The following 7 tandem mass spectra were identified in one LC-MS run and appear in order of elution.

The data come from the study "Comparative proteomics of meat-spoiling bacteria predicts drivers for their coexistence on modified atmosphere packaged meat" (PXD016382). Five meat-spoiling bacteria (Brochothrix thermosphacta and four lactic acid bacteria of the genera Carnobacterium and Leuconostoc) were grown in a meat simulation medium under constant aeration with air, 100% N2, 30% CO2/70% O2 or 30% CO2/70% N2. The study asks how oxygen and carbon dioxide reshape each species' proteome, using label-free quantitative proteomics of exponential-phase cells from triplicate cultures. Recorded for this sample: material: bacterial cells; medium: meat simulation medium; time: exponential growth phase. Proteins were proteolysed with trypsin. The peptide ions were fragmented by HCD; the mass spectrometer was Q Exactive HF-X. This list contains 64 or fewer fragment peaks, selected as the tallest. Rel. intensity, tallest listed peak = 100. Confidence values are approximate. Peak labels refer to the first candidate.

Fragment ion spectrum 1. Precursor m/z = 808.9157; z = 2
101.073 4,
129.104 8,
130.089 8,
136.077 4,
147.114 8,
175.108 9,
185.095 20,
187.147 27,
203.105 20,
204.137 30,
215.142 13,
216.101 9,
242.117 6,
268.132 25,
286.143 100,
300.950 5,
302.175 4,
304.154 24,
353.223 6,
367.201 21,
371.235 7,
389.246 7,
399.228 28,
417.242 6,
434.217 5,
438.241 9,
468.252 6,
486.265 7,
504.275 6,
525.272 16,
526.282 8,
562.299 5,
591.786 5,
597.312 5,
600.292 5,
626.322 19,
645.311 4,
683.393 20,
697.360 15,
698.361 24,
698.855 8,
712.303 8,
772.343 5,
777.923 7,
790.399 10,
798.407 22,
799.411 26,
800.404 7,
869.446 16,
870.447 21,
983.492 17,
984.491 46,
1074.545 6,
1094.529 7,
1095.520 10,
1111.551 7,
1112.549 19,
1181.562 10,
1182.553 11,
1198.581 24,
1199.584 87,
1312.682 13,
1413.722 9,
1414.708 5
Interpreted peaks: 147.114 y1; 204.137 y2; 367.201 y3; 438.241 y4; 525.272 y5; 626.322 y6; 697.360 y7; 798.407 y8; 869.446 y9; 983.492 y10; 1111.551 y11; 1198.581 y12; 203.105 b2; 304.154 b3; 417.242 b4; 504.275 b5; 129.104 y1-H2O; 130.089 y1-NH3; 1094.529 y11-NH3; 1181.562 y12-NH3; 185.095 b2-H2O; 286.143 b3-H2O; 399.228 b4-H2O; 486.265 b5-H2O; 175.108 a2; 389.246 a4; 187.147 TI-CO internal; 215.142 TI internal; 216.101 SQ internal; 302.175 TIS internal; 101.073 immonium Q; 136.077 immonium Y; 698.361 y7 isotope; 799.411 y8 isotope; 870.447 y9 isotope; 984.491 y10 isotope; 1112.549 y11 isotope; 1199.584 y12 isotope
Matches: {"TTTISQNATATSAYGK at M+2": "98%"}
Backbone bonds with an ion: 14 of 15

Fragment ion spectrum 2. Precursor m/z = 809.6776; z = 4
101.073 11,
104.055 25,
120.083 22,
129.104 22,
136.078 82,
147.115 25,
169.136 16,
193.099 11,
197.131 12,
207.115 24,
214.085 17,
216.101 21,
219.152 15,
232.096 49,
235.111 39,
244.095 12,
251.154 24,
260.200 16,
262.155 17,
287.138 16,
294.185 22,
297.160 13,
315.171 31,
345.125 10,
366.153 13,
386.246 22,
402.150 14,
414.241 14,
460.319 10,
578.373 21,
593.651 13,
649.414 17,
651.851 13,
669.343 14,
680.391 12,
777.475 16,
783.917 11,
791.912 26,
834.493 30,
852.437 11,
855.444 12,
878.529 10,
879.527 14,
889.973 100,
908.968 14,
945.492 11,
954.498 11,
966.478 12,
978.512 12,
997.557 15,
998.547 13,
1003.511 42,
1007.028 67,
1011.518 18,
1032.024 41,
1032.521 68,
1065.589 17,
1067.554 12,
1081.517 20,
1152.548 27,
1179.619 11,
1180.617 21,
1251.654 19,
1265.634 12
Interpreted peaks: 147.115 y1; 260.200 y2; 460.319 y4; 791.912 y14++; 889.973 y16++; 593.651 y16+++; 954.498 y17++; 1011.518 y18++; 251.154 b2; 578.373 b5; 649.414 b6; 777.475 b7; 834.493 b8; 997.557 b9; 129.104 y1-H2O; 945.492 y17-H2O++; 101.073 immonium Q; 136.078 immonium Y
Matches: {"LHTLLAQGYSQNEPVGNSSLEKDYESILK at M+2": "90%"}
Backbone bonds with an ion: 13 of 28

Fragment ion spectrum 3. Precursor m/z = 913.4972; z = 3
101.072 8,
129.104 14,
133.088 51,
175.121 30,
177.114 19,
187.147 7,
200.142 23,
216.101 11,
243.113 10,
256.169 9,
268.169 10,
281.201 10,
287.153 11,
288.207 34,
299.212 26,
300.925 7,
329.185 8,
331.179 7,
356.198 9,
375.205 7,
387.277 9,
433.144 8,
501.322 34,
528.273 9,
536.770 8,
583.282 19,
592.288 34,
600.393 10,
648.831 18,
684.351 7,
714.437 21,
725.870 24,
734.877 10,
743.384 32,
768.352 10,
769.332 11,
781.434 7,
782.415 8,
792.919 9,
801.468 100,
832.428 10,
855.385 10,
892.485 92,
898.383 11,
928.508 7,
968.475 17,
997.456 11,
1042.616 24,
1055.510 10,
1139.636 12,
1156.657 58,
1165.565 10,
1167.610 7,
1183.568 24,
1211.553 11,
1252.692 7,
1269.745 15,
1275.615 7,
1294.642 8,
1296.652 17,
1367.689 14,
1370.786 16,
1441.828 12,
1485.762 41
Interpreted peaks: 175.121 y1; 288.207 y2; 387.277 y3; 501.322 y4; 600.393 y5; 714.437 y6; 801.468 y7; 1042.616 y9; 1156.657 y10; 1269.745 y11; 1370.786 y12; 1441.828 y13; 768.352 b7; 855.385 b8; 968.475 b9; 1055.510 b10; 1183.568 b11; 592.288 b11++; 1296.652 b12; 648.831 b12++; 1367.689 b13; 684.351 b13++; 734.877 b14++; 1139.636 y10-NH3; 1165.565 b11-H2O; 583.282 b11-H2O++; 725.870 b14-H2O++; 782.415 b15-H2O++; 216.101 SQ internal; 243.113 NQ internal; 329.185 LSQ internal; 356.198 LNQ internal; 101.072 immonium Q
Matches: {"IASNHNMSLSQIATLNQISNVNVLR at M+1": "99%"}
Backbone bonds with an ion: 17 of 24

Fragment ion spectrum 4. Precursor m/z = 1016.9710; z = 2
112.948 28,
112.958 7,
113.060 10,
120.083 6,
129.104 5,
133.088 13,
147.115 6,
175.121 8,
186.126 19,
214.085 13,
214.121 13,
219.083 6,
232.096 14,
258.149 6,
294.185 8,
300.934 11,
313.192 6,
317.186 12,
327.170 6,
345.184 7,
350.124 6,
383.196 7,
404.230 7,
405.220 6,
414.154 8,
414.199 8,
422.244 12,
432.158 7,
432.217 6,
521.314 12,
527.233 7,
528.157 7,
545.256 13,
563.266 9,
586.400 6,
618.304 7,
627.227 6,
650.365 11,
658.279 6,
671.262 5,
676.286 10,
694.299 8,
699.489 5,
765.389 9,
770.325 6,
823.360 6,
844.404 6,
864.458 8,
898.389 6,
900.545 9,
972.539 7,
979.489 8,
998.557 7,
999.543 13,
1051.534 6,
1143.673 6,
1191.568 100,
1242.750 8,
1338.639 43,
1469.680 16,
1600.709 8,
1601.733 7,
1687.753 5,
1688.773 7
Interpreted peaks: 147.115 y1; 294.185 y2; 422.244 y3; 521.314 y4; 650.365 y5; 765.389 y6; 864.458 y7; 979.489 y8; 1191.568 y10; 1338.639 y11; 1469.680 y12; 1600.709 y13; 1687.753 y14; 232.096 b3; 345.184 b4; 432.217 b5; 694.299 b7; 129.104 y1-H2O; 405.220 y3-NH3; 214.085 b3-H2O; 327.170 b4-H2O; 414.199 b5-H2O; 676.286 b7-H2O; 823.360 b8-H2O; 317.186 a4; 219.083 SM internal; 258.149 SGL internal; 350.124 SMM internal; 671.262 PDDVDE internal; 120.083 immonium F
Matches: {"SSGLSMMFPDDVDEVQFK at M+1": "99%"}
Backbone bonds with an ion: 14 of 17

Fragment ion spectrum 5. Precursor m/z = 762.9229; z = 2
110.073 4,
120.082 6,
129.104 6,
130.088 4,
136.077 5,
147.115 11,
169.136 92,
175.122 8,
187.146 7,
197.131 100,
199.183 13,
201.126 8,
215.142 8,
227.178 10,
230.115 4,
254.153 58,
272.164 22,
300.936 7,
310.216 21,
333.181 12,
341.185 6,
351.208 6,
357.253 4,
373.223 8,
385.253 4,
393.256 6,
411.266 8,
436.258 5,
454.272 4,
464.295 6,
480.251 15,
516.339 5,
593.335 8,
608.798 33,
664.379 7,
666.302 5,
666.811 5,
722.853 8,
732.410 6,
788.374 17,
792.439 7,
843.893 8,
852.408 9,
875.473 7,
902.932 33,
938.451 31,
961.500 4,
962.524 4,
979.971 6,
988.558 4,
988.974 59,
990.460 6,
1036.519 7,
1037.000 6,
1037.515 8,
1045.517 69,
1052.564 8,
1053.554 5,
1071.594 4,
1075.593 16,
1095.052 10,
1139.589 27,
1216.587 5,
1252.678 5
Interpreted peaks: 147.115 y1; 333.181 y3; 480.251 y4; 593.335 y5; 664.379 y6; 792.439 y7; 1052.564 y9; 1139.589 y10; 1252.678 y11; 272.164 b3; 385.253 b4; 732.410 b7; 129.104 y1-H2O; 130.088 y1-NH3; 875.473 y8-CH4SO; 988.558 y9-CH4SO; 1075.593 y10-CH4SO; 254.153 b3-H2O; 454.272 b5-H2O; 357.253 a4; 120.082 immonium F
Matches: {"GTLLSIM(+15.99)QALFGEK at M+1": "99%"}
Backbone bonds with an ion: 9 of 13

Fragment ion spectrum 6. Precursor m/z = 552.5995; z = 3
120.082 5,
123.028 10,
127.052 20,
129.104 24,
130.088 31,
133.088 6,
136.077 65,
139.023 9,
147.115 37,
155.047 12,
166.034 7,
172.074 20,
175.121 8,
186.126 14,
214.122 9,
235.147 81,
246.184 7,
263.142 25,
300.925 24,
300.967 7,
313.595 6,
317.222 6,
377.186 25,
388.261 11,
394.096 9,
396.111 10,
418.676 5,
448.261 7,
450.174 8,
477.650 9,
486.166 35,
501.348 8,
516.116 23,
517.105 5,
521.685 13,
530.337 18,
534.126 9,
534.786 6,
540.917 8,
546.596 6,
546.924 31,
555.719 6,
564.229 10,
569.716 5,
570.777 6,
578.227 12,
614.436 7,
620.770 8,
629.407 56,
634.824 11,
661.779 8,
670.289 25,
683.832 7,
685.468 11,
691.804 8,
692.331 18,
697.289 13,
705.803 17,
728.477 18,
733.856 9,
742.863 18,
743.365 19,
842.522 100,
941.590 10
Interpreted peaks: 147.115 y1; 246.184 y2; 317.222 y3; 388.261 y4; 501.348 y5; 614.436 y6; 685.468 y7; 634.824 y12++; 692.331 y13++; 742.863 y14++; 172.074 b2; 129.104 y1-H2O; 130.088 y1-NH3; 683.832 y13-NH3++; 733.856 y14-H2O++; 155.047 b2-NH3; 546.596 prec-H2O+++; 546.924 prec-NH3+++; 743.365 y14++ isotope
Matches: {"GNTDAEMVDALIAAVK with a calcium ion in place of two protons (+37.947 Da); the site is not settled": "90%"}

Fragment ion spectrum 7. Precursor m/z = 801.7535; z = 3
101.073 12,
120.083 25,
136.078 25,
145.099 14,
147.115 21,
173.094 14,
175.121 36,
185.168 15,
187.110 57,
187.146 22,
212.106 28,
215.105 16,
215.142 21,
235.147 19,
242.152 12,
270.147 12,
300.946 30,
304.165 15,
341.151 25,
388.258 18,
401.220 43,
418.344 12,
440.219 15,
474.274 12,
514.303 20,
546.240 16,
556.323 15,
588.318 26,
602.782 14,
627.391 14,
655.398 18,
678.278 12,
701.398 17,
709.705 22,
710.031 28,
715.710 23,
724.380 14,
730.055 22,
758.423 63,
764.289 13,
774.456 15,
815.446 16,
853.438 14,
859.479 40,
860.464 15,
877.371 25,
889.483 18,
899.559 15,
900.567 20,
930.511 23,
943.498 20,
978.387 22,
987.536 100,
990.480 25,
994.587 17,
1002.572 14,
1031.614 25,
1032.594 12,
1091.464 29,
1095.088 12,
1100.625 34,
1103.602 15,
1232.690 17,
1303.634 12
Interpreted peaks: 175.121 y1; 304.165 y2; 474.274 y4; 588.318 y5; 701.398 y6; 758.423 y7; 859.479 y8; 930.511 y9; 987.536 y10; 1100.625 y11; 1095.088 y21++; 215.105 b2; 678.278 b6; 978.387 b9; 1091.464 b10; 1303.634 b12; 187.110 a2; 242.152 IGA internal
Matches: {"DVPNEVNADIIVIGATGLNAVER and an aluminium ion in place of three protons (+23.958 Da), position not fixed by the fragments": "90%"}